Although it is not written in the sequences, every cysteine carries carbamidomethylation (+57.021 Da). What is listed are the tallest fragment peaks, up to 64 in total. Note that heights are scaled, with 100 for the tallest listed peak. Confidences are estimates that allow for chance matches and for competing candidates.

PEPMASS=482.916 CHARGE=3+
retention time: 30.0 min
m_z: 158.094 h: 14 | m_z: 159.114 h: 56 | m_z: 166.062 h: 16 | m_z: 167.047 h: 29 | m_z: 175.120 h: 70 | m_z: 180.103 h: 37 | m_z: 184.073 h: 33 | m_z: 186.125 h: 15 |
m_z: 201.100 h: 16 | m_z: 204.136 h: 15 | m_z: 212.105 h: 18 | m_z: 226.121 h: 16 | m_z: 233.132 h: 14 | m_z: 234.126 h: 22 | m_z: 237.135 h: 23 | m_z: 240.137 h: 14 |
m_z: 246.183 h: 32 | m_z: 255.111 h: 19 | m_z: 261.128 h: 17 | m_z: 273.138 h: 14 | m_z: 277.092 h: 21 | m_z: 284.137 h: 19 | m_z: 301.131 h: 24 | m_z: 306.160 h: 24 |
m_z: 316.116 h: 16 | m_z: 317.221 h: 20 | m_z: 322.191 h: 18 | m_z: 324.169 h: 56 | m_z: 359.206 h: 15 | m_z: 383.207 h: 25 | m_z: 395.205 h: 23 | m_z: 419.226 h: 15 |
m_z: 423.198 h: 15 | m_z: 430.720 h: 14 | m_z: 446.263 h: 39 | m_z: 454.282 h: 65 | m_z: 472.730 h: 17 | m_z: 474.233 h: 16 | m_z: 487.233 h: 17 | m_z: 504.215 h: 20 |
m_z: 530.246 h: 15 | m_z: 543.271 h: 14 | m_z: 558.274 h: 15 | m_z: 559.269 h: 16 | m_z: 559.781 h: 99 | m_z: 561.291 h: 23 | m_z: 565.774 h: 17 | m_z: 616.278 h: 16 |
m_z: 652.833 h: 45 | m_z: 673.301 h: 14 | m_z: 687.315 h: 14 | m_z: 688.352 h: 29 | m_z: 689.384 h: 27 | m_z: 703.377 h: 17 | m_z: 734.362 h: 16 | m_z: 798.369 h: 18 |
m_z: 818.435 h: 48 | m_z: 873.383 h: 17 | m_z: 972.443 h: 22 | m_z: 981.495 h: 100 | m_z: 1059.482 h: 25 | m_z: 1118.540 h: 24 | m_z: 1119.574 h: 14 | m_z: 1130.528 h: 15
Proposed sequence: AASVHYEKDEAVK - firm
Formula: C63H99N17O22
Theoretical neutral mass: 1445.7151 Da
Matched intensity: 44%
Bond coverage: 10 of 12
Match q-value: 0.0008
Protein: glutathione transferase (GST sigma, Q5CCJ4)
Organism: Bombyx mori
Observed mass: 1445.726 Da
Peptide ends: one end was not made by the enzyme
Residues the ladder does not order: S3-V4, V12-K13
Peak identities:
  159.114 y3++
  212.105 b3-H2O
  246.183 y2
  306.160 int(SVH-H2O)
  316.116 int(DEA)
  317.221 y3
  324.169 int(SVH)
  395.205 int(ASVH)
  446.263 y4
  487.233 int(SVHY)
  558.274 int(HYEK)
  559.781 y9++
  561.291 y5
  652.833 y11++
  688.352 y12++
  689.384 y6
  818.435 y7
  981.495 y8
  1118.540 y9
  1130.528 b10

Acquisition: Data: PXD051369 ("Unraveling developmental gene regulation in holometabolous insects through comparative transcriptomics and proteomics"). The sample analysed here came from Bombyx mori. Conditions of this sample: material: whole animal; time: egg, freshly laid (white); stage: egg. Protein digestion was performed with trypsin. Setup: Orbitrap Exploris 480, HCD.